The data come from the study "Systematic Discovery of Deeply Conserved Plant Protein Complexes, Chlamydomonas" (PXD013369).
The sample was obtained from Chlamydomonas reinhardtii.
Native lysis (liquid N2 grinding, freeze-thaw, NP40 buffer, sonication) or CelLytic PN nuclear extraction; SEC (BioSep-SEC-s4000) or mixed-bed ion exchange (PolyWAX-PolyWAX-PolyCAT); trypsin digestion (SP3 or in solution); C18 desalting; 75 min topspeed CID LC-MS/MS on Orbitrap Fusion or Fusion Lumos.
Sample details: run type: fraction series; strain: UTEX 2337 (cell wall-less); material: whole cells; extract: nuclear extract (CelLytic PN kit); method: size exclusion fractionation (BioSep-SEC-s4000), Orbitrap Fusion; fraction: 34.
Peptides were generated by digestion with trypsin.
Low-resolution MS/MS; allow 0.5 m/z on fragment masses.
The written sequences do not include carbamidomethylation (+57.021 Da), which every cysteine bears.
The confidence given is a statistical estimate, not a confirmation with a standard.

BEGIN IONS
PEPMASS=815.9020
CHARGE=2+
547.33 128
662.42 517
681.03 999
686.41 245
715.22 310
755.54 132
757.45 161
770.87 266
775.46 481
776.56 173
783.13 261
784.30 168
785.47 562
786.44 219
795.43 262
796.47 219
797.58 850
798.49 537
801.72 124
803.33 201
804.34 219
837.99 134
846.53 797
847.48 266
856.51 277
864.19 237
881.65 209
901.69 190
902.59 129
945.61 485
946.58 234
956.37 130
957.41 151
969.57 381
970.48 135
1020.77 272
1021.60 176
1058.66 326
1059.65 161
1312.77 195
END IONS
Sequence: GEEAWLVALDEVGSR, 99%
Modified residues: none | Elemental formula: C71H111N19O25 | Calculated monoisotopic mass: 1629.7999 Da | Bond coverage: 7 of 14 | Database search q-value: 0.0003 | Protein's organism: Chlamydomonas reinhardtii
Annotation: y5 = 547.33 | y6 = 662.42 | y7 = 775.46 | y8 = 846.53 | y9 = 945.61 | y10 = 1058.66 | b6 = 686.41 | b7 = 785.47 | b8 = 856.51 | b9 = 969.57 | b12 = 1312.77 | y7-H2O or a7 = 757.45 | y7 isotope = 776.56 | b7 isotope = 786.44 | y8 isotope = 847.48 | y9 isotope = 946.58 | b9 isotope = 970.48 | y10 isotope = 1059.65